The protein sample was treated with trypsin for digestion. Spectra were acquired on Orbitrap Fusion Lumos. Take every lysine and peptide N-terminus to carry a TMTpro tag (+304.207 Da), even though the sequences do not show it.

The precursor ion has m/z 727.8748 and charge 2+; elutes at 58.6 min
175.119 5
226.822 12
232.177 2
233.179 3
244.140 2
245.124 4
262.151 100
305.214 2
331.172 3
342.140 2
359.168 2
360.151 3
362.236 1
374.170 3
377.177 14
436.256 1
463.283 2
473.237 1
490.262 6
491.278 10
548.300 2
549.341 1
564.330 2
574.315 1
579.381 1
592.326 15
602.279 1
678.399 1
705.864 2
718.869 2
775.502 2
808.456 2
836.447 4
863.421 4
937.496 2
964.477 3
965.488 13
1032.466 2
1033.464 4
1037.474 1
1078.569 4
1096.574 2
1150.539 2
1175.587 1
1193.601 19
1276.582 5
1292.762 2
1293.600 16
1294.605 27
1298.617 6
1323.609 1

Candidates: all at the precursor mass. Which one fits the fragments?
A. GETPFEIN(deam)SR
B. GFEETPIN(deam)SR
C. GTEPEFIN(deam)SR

Answer: A
Number of matched b and y ions: 13 for A, 8 for B and 11 for C.

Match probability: 0.99
Ions assigned: 175.12: y1 | 262.15: y2 | 377.18: y3 | 490.26: y4 | 863.42: y7 | 964.48: y8 | 362.24: b1 | 491.28: b2 | 592.33: b3 | 836.45: b5 | 965.49: b6 | 1078.57: b7 | 1193.60: b8 | 244.14: y2-H2O | 245.12: y2-NH3 | 359.17: y3-H2O | 360.15: y3-NH3 | 473.24: y4-NH3 | 602.28: y5-NH3 | 574.32: b3-H2O | 1175.59: b8-H2O | 463.28: a2 | 564.33: a3 | 808.46: a5 | 937.50: a6 | 718.87: precursor-H2O++ | 374.17: int. PFE | 305.21: cleaved tag